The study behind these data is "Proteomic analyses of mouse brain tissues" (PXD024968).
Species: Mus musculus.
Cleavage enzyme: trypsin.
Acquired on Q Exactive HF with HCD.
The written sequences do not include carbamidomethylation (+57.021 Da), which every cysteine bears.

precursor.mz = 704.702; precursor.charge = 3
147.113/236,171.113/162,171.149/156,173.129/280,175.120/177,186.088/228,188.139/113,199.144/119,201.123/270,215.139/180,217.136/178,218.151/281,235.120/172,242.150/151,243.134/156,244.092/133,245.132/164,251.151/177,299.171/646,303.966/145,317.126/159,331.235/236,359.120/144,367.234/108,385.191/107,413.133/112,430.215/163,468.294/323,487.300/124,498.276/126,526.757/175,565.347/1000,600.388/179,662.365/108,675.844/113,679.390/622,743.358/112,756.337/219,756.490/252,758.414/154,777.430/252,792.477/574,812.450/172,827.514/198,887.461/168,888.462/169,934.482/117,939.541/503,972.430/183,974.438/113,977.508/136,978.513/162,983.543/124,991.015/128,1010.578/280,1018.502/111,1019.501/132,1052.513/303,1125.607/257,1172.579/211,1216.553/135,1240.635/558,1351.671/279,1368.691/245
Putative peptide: LGQMLSIQDDAFINPHLAK picked at isotope +1, fairly high, 90%
Modified residues: none
Chemical formula: C94H151N25O28S
Calculated mass: 2110.0881 Da
Share of listed intensity explained: 59%
Source protein: Atypical kinase COQ8A, mitochondrial (Coq8a, Q60936)
Residues whose order the peaks leave open: L1-G2, L5-I7
Labelled peaks: 147.113 [y1+], 171.113 [b2+], 186.088 [internal GQ], 201.123 [y2-NH3+], 217.136 [internal ML-CO], 218.151 [y2+], 235.120 [internal PH], 242.150 [internal IQ], 244.092 [internal QD], 245.132 [internal ML], 251.151 [internal HL], 299.171 [b3+], 317.126 [internal GQM], 331.235 [y3+], 359.120 [internal QDD], 430.215 [b4+], 468.294 [y4+], 565.347 [y5+], 662.365 [y6-NH3+], 675.844 [y12-H2O++], 679.390 [y6+], 792.477 [y7+], 939.541 [y8+], 1010.578 [y9+], 1125.607 [y10+], 1240.635 [y11+], 1351.671 [y12-NH3+], 1368.691 [y12+]